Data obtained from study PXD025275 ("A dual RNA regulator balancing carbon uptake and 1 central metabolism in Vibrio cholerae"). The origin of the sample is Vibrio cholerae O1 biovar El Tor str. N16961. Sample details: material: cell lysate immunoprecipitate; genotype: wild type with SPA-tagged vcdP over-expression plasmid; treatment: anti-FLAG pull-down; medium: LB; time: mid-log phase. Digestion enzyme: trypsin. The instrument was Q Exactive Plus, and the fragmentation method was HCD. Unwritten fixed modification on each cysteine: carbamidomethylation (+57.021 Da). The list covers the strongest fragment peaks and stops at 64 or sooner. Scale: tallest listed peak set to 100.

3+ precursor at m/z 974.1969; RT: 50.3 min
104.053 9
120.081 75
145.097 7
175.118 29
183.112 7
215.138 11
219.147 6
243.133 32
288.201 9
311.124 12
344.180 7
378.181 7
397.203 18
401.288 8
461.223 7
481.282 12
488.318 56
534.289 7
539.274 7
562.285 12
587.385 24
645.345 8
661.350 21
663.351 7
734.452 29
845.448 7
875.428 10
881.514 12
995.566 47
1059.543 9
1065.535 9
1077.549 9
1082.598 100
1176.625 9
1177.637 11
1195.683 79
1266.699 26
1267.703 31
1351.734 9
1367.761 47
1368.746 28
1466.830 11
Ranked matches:
* LETAFVMTLAVMFVTALSNFFVSLIR: 99%
Modifications: none
Molecular formula: C138H218N30O35S2
Calculated monoisotopic mass: 2919.5642 Da
Precursor mass error: +1.6 ppm
Bond coverage: 19 of 25
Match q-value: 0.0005
Protein: Na(+)-translocating NADH-quinone reductase subunit D (nqrD, Q9X4Q6)
Peaks accounted for: 175.118 (y1) | 288.201 (y2) | 401.288 (y3) | 488.318 (y4) | 587.385 (y5) | 734.452 (y6) | 881.514 (y7) | 995.566 (y8) | 1082.598 (y9) | 1195.683 (y10) | 1266.699 (y11) | 1367.761 (y12) | 1466.830 (y13) | 243.133 (b2) | 344.180 (b3) | 562.285 (b5) | 661.350 (b6) | 1077.549 (b10) | 1176.625 (b11) | 397.203 (b4-H2O) | 875.428 (b8-H2O) | 1059.543 (b10-H2O) | 215.138 (a2) | 534.289 (a5) | 378.181 (FVM internal) | 104.053 (immonium M) | 120.081 (immonium F) | 1177.637 (b11 M+1) | 1267.703 (y11 M+1)